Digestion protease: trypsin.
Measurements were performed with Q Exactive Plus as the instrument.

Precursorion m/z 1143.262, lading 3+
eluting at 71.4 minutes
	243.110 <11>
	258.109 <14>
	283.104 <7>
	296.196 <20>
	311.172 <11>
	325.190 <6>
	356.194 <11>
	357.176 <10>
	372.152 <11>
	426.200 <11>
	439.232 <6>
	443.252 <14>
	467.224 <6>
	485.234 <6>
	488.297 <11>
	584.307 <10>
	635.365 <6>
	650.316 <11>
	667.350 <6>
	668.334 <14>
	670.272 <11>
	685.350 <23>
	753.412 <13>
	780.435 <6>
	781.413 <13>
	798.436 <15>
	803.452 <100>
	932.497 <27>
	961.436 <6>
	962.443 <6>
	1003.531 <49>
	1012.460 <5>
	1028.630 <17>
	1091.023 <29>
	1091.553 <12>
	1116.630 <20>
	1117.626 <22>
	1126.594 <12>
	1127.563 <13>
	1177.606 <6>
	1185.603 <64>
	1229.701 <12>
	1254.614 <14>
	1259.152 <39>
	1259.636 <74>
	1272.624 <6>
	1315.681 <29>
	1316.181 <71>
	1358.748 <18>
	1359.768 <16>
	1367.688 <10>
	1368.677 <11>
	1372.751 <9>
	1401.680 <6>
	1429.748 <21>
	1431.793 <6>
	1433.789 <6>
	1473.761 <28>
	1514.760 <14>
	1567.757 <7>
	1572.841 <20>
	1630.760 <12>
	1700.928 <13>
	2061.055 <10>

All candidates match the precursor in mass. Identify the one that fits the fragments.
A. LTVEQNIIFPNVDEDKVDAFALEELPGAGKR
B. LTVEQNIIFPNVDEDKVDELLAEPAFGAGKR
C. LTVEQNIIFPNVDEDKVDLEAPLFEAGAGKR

The answer is B. Matched fragment ions of the b and y series: 11 for A, 17 for B and 12 for C.

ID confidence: almost certain
Annotation: int. QN at 243.110 | int. EQ at 258.109 | b3-H2O at 296.196 | int. PNV at 311.172 | int. QNI at 356.194 | int. VEQ at 357.176 | int. EQN at 372.152 | int. PNVD at 426.200 | b4 at 443.252 | int. EQNI at 485.234 | y5 at 488.297 | y6 at 635.365 | b6-H2O at 667.350 | b6-NH3 at 668.334 | int. PNVDED at 670.272 | b6 at 685.350 | b7-H2O at 780.435 | b7-NH3 at 781.413 | b7 at 798.436 | y8 at 803.452 | y9 at 932.497 | y10 at 1003.531 | y11 at 1116.630 | y11 isotope at 1117.626 | y22 2+ at 1185.603 | y12 at 1229.701 | y23 2+ at 1259.152 | y24 2+ at 1315.681 | y24 2+ isotope at 1316.181 | y13 at 1358.748 | y14 at 1473.761 | y15 at 1572.841 | y16 at 1700.928